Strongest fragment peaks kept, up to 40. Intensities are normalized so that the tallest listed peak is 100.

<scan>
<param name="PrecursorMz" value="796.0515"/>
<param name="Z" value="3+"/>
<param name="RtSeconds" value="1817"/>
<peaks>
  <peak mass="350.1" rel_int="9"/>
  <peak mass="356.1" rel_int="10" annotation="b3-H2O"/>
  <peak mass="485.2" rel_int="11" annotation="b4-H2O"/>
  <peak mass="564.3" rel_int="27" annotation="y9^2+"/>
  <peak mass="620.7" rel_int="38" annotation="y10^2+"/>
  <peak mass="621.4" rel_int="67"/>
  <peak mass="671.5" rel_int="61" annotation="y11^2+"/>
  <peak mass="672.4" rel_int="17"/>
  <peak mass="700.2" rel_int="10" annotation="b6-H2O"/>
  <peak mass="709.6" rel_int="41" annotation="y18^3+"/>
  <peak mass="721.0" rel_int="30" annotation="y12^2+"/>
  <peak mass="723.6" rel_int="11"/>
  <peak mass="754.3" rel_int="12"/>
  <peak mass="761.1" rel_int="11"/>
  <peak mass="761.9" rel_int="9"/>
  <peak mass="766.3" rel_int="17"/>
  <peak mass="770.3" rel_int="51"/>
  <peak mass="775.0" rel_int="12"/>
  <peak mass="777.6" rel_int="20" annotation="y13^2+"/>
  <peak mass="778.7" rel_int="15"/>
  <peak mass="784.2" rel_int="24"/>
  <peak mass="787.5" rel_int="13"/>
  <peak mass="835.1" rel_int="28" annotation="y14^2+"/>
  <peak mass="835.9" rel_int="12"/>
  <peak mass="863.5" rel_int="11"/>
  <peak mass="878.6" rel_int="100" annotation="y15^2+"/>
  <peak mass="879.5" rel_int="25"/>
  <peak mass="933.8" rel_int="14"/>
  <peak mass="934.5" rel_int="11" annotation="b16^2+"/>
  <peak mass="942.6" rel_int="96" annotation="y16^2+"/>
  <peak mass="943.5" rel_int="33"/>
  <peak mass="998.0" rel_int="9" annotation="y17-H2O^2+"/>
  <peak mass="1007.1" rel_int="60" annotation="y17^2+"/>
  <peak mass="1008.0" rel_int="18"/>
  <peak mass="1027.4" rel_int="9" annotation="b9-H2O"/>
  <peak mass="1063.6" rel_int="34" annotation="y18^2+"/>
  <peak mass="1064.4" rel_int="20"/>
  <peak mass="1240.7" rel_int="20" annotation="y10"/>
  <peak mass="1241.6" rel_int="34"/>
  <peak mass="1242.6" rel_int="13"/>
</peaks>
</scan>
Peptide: EMLEQSDIVTLHC[Carbamidomethyl]PLTEQSR - 0.99
Modifications: carbamidomethylation on C13
Chemical formula: C99H164N28O36S2
Intensity explained: 58%
Backbone bonds with an ion: 11 of 19
Precursor neutral mass: 2385.133 Da

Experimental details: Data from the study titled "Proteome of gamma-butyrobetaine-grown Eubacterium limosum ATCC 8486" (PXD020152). The sample originates from Eubacterium limosum. Sample conditions: strain: ATCC 8486; genome: CP019962.1; material: cells; treatment: gamma-butyrobetaine as growth substrate; dose: 50 mM; medium: defined anaerobic low salt medium. The peptides come from proteins digested with trypsin. The instrument was Orbitrap Fusion. Fragment tolerance: 0.5 m/z.